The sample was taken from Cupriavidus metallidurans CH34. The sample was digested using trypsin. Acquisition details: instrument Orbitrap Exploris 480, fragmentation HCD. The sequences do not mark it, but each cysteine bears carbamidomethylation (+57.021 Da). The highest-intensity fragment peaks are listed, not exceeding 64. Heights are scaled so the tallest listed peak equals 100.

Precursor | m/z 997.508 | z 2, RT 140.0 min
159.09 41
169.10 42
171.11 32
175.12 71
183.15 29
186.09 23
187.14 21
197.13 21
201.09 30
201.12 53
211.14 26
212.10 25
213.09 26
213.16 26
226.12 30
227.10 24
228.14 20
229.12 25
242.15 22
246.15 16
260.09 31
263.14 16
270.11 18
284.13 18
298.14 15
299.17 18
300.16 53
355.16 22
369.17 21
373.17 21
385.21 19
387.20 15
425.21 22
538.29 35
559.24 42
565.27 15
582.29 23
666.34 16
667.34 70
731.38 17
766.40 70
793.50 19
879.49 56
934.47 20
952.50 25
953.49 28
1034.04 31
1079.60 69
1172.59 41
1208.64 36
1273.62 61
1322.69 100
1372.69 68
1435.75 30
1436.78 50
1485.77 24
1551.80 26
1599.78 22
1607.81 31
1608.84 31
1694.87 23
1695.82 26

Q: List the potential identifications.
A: ADISGDINESLIVELYSR
Match probability: 0.99

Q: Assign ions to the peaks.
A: {"175.12": "y1", "425.21": "y3", "538.29": "y4", "667.34": "y5", "766.40": "y6", "879.49": "y7", "1079.60": "y9", "1208.64": "y10", "1322.69": "y11", "1607.81": "y14", "1694.87": "y15", "300.16": "b3", "387.20": "b4", "559.24": "b6", "953.49": "y17-17^2", "369.17": "b4-18", "1551.80": "b15-18", "260.09": "internal SGD", "373.17": "internal DISG"}